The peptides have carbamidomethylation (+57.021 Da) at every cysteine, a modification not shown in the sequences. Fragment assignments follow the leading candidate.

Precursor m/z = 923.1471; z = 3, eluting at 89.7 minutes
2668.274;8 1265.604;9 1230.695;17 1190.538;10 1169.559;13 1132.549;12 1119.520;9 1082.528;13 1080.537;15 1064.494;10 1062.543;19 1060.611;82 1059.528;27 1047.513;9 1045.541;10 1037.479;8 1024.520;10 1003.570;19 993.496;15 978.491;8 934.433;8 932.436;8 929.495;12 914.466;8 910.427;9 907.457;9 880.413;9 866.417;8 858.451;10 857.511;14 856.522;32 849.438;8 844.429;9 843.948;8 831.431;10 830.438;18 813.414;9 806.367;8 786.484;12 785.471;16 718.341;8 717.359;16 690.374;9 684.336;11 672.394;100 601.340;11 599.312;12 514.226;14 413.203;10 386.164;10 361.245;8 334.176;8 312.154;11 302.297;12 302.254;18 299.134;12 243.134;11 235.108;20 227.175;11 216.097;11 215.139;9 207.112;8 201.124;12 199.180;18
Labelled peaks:
  672.39 y6
  1060.61 y10
  856.52 y8
  1003.57 y9
  1062.54 b10-H2O
  830.44 b8
  199.18 a2
  1230.70 y12
  785.47 y7
  717.36 b7
  993.50 b9
  1080.54 b10
  299.13 int PSGG
  312.15 int PVD
  216.10 int NT
  227.18 b2
  386.16 int PSGGS
  413.20 int PVDT
  215.14 int TL
  813.41 b8-NH3
  361.25 y3
  843.95 y18++
Candidates:
#1 IIGM[Oxidation]NTAIYSPSGGSAGIGFAIPVDTLK via the M+1 peak: doubtful, 30%
#2 IIGM[Oxidation]N[Deamidated]TAIYSPSGGSAGIGFAIPVDTLK: doubtful, 25%
Measured neutral mass: 2766.419 Da (M+1 peak)

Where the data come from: Organism of origin: Ectocarpus siliculosus. The sample: strain: Ec32; material: histones from isolated nuclei; extract: acid-extracted histones, SDS-PAGE gel band, protease digest. Cleaved with trypsin. Instrument: Q Exactive HF-X; fragmentation: HCD.